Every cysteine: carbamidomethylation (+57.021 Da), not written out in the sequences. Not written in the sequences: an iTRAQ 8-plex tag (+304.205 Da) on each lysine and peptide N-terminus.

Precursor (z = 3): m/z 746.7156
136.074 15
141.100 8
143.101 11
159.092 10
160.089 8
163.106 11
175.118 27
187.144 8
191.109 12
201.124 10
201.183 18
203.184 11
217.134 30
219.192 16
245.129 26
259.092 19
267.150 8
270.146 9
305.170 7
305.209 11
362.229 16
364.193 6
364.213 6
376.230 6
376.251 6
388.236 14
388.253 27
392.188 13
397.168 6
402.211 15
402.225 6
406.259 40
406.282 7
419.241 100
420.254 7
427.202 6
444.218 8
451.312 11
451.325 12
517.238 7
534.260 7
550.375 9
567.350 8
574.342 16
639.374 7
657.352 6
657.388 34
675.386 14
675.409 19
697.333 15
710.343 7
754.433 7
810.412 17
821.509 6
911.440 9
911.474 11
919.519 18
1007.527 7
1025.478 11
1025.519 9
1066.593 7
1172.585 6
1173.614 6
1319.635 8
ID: TPATPFFFNTLYDPFR [0.99]
Modifications: only the fixed ones
Monoisotopic mass: 2237.1464 Da
Error: -9.6 ppm
Bonds covered: 12 of 15
From protein: UDP-arabinopyranose mutase (Ahy_A04g018072, A0A445DCU5)
Organism: Arachis hypogaea
Precursor neutral mass: 2237.125 Da
Order not shown by the fragments: P2-A3, P5-F6, P14-F15
What each peak is: 136.074 (Imm-Y), 175.118 (y1), 217.134 (int. PF-CO), 245.129 (int. PF), 270.146 (int. PAT), 402.211 (y3-NH3), 406.259 (b1), 419.241 (y3), 517.238 (y4-NH3), 534.260 (y4), 574.342 (b3), 657.388 (b4-H2O), 675.409 (b4), 697.333 (y5), 754.433 (b5-H2O), 810.412 (y6), 911.474 (y7), 919.519 (b6), 1025.519 (y8), 1066.593 (b7), 1172.585 (y9), 1319.635 (y10)

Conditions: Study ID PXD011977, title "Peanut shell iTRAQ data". Sample: Arachis hypogaea. Sample conditions: run type: fraction series; material: shell; extract: high-pH reversed-phase peptide fraction; itraq channels: mixed treatment conditions. Proteolysis: trypsin. Instrument for these spectra: TripleTOF 5600.